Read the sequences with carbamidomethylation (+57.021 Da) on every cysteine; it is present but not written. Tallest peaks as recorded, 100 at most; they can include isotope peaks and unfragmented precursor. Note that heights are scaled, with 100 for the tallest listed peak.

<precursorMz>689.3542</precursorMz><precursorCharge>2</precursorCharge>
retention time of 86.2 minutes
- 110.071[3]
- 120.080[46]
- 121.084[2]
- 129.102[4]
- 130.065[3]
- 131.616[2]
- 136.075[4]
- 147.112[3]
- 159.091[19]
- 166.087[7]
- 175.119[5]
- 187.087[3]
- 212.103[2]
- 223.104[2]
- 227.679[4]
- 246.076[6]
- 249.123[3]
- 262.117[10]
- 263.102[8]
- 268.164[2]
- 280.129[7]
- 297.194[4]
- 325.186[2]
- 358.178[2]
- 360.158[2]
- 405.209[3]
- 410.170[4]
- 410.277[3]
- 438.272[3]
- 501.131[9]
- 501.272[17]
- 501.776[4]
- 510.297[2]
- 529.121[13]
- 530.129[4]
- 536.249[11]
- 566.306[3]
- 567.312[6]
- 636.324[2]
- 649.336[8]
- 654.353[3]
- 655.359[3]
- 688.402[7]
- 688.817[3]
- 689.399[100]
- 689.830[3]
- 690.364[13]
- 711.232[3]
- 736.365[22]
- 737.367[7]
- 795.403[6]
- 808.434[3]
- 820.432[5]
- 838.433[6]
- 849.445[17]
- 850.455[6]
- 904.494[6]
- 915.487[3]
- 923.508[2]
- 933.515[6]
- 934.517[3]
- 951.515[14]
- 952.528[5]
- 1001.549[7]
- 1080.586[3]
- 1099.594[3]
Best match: GPGLLESPSIFNF 99%
Calculated mass: 1376.6976 Da
Explained intensity: 29%
Bonds covered: 9 of 12
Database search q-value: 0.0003
Protein's organism: Homo sapiens
Neutral mass: 1376.694 Da
Peptide ends: one end was not made by the enzyme
Order not shown by the fragments: G1-G3, P8-S9
Peak assignments: 120.080: imm F; 121.084: imm F M+1; 166.087: y1; 212.103: b3; 262.117: y2-H2O; 263.102: y2-NH3; 268.164: int(PGL); 280.129: y2; 297.194: a4; 325.186: b4; 410.170: y3-NH3; 410.277: a5; 438.272: b5; 510.297: int(PGLLE); 567.312: b6; 654.353: b7; 655.359: b7 M+1; 838.433: b9; 933.515: b10-H2O; 934.517: b10-H2O M+1; 951.515: b10; 1080.586: b11-H2O

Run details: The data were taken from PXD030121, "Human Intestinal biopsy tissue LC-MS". Source organism: Homo sapiens. The sample: material: colon biopsy tissue; clinical group: severe ulcerative colitis; treatment: none (no infliximab history). Protein cleavage by trypsin. Precursors were fragmented using HCD; instrument: Orbitrap Exploris 480.